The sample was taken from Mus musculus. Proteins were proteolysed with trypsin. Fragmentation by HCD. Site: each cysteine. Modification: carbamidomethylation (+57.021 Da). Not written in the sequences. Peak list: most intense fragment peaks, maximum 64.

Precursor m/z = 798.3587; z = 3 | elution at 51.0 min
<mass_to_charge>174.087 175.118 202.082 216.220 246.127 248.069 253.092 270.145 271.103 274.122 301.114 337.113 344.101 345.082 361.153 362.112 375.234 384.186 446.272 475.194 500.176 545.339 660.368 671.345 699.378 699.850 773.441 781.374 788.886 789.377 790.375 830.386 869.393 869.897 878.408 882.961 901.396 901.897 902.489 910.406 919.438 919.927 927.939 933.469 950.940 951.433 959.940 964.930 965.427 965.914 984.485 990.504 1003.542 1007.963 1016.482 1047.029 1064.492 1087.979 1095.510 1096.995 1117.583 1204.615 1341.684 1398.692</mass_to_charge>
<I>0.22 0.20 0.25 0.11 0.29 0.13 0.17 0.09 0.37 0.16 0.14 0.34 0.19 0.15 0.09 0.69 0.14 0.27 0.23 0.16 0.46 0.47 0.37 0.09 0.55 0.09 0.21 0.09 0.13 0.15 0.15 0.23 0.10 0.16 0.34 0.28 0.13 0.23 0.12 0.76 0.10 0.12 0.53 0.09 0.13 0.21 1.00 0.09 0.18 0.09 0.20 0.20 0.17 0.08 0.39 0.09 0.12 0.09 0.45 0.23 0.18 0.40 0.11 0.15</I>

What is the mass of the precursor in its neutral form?
It is 2392.054 Da, since (m/z − 1.00728) × 3 gives that value.

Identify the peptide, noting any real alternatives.
NSCIVCNM[+15.9949]GHSNTEIDVASLR
Confidence: 0.99

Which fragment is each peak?
y17²⁺ 959.940, y16²⁺ 910.406, b3 362.112, y17-CH4SO²⁺ 927.939, y5 545.339, y11 1204.615, y18²⁺ 1016.482, y6 660.368, y16-CH4SO²⁺ 878.408, internal CI-CO 246.127, b2 202.082, y16-NH3²⁺ 901.897, y4 446.272, y15²⁺ 830.386, a2 174.087, y17-NH3²⁺ 951.433, y1 175.118, y18-CH4SO²⁺ 984.485, b3-H2O 344.101, y10 1117.583, y9 1003.542, b4 475.194, internal CI 274.122, y13 1398.692, b3-NH3 345.082, y3 375.234, internal SC 248.069, y17-H2O²⁺ 950.940, y16-H2O²⁺ 901.396, y8 902.489, y12 1341.684, y12²⁺ 671.345, y13²⁺ 699.850, y19-NH3²⁺ 1087.979, internal SCI 361.153, y18-NH3²⁺ 1007.963

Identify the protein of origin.
Putative adenosylhomocysteinase 3 (Ahcyl2, Q68FL4), residues 473 to 493.

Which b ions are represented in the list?
b2, b3 and b4.